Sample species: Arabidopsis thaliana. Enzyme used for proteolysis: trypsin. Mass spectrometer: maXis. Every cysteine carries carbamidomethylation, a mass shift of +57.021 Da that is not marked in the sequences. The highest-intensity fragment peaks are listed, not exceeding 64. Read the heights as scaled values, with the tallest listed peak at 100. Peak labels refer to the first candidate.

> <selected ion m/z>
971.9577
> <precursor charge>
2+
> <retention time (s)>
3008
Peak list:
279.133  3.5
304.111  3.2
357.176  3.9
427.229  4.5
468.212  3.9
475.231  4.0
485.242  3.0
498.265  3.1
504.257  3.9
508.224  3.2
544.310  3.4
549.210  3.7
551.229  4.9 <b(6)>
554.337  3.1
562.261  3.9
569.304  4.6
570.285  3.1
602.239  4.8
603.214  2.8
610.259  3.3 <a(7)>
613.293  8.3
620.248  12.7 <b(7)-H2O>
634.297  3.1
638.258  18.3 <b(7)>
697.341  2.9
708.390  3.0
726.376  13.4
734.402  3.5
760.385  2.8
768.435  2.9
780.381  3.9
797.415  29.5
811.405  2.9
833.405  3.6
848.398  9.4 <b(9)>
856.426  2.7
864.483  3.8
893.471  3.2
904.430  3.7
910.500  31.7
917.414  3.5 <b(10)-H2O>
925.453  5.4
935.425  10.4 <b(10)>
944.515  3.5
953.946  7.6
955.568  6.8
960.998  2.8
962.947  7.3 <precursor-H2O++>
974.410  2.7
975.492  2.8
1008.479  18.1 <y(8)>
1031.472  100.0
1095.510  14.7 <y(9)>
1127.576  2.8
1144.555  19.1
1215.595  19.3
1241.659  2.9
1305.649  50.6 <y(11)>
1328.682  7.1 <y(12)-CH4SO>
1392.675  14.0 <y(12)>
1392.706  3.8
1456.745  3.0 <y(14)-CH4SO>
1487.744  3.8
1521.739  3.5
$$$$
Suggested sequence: FMGSGASPLSPDVM(+15.99)DFLR
Conf.: 90%
Molecular formula: C85H131N21O27S2
Calculated mass: 1941.8965 Da
Bond coverage: 4 of 17